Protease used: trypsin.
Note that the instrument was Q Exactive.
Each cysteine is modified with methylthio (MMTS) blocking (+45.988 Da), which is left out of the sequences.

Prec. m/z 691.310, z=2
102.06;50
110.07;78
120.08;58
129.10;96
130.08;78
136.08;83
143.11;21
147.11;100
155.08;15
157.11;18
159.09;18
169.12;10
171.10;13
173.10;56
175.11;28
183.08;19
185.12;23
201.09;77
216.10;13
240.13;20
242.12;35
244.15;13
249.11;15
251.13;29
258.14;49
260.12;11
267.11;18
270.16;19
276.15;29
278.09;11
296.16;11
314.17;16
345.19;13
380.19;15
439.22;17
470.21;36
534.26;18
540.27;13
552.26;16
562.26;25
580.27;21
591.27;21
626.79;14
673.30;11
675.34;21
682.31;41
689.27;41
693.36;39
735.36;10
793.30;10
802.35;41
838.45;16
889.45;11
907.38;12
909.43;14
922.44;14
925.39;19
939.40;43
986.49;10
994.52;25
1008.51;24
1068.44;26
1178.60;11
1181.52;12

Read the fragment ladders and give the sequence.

The precursor sits at m/z 691.310 with charge 2+, so the neutral mass is 1380.605 Da.

y ladder, read from the C-terminal end, beginning with water plus a proton (19.018):
y1 147.11: +128.09 = K
y2 276.15: +129.04 = E
y3 439.22: +163.07 = Y
y4 540.27: +101.05 = T
y6 802.35: +262.08 = possibly C(+45.99) + L/I, or D + F, or D + M(+15.99), or M + M (order not shown)
y7 939.40: +137.05 = H
y8 1068.44: +129.04 = E
y9 1181.52: +113.08 = L/I
MH+ minus the last y ion: 200.09 = possibly A + E (order not shown)

b ladder as read from the N-terminus, with a proton (1.007) as the base:
b(n) 314.17: +313.16 = unidentified residues
b(n) 580.27: +266.10 = possibly E + H (order not shown)
b(n) 693.36: +113.09 = L/I

Joining the ladders at b 693.36 and y 540.27: 148.99 = C(+45.99)

Putting the steps together: (200.09 Da)LEHLCTYEK. This is not a full sequence. Mass does not tell L from I, so L stands for either.

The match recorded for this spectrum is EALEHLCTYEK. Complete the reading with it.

Gap 200.09 -> EA (200.080)
The peptide's calculated mass is 1380.605 Da.

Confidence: 0.99
Annotated peaks: {"y1": 147.11, "immonium Y": 136.08, "y1-NH3": 130.08, "immonium H": 110.07, "a1": 102.06, "y2-H2O": 258.14, "y7": 939.40, "y6": 802.35, "prec-H2O²⁺": 682.31, "b6": 693.36, "y7²⁺": 470.21, "y2": 276.15, "y8": 1068.44, "b5-H2O": 562.26, "y9²⁺": 591.27, "b6-H2O": 675.34, "b5": 580.27, "b8-H2O": 925.39, "y3": 439.22, "b3": 314.17, "int(LEH)": 380.19, "y10²⁺": 626.79, "y4": 540.27, "y9": 1181.52, "b3-H2O": 296.16}